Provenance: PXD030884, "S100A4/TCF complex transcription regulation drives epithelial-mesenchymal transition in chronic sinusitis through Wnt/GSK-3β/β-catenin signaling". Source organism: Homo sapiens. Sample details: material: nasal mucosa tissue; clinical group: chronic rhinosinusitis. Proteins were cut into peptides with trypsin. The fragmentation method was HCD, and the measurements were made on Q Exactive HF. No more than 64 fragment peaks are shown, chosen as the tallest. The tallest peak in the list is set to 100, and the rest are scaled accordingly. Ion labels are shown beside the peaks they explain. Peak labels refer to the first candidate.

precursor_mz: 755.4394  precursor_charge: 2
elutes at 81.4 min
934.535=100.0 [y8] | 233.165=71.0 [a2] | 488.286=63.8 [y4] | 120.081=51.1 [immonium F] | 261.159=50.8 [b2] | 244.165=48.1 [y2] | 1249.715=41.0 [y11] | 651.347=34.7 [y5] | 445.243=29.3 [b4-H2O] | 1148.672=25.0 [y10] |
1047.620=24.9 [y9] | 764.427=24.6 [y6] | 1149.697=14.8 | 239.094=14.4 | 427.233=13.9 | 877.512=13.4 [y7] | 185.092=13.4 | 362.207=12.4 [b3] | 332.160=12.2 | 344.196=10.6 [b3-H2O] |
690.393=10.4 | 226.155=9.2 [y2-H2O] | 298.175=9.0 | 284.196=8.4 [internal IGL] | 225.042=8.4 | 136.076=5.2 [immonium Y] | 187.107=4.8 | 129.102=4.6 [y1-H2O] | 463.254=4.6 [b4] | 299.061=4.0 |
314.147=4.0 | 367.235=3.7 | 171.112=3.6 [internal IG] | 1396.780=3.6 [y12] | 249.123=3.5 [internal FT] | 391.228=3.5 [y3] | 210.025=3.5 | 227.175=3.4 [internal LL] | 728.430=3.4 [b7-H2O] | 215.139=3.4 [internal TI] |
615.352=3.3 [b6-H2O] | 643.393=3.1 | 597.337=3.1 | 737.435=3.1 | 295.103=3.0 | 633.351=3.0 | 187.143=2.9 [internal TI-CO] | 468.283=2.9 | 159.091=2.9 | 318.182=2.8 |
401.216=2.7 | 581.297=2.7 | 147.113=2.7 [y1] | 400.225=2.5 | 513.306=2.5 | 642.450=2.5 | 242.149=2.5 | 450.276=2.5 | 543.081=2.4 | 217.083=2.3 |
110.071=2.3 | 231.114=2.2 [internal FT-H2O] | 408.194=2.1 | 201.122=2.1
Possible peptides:
#1 IFTTIGLLYPFPK	99%
Modified residues: none; Monoisotopic mass: 1508.8643 Da; Precursor mass error: -0.0 ppm; Intensity explained: 80%; Cleavages seen: 12 of 12; Peptide ends: one end was not made by the enzyme